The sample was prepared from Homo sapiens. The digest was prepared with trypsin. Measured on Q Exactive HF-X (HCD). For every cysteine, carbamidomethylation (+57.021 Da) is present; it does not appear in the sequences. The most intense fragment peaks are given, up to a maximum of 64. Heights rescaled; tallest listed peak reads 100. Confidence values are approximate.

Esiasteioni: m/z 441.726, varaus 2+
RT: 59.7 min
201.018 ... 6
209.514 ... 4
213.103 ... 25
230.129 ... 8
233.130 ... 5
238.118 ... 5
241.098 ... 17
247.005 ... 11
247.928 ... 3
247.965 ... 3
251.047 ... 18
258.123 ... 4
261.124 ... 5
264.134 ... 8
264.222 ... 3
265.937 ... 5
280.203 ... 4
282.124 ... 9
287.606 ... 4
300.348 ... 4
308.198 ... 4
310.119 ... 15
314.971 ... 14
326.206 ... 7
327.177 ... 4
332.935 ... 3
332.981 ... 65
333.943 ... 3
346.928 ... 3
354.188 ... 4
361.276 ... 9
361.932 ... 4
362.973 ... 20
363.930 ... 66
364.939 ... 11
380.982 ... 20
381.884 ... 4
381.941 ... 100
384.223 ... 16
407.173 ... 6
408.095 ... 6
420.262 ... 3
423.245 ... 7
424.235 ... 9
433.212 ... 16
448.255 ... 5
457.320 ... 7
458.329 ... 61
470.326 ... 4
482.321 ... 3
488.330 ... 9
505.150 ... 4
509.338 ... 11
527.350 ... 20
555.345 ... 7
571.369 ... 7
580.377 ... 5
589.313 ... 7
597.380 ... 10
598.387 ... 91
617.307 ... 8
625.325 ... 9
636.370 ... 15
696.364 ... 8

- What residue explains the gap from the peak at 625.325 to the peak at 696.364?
  gap=71.039; residue=alanine (A); residue mass=71.037

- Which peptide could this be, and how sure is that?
  WAS[Phospho]PPLK[Label:2H(4)]
Reliability: confident, 99%
Lower-ranked matches: -

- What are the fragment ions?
  598.387	y(6)-H3PO4
458.329	y(4)
527.350	y(5)-H3PO4
433.212	precursor-NH3++
625.325	y(5)
361.276	y(3)
230.129	a(2)
696.364	y(6)
258.123	b(2)
308.198	int PPL
264.222	y(2)

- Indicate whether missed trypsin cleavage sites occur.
  Missed cleavages: none.

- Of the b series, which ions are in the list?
  b2.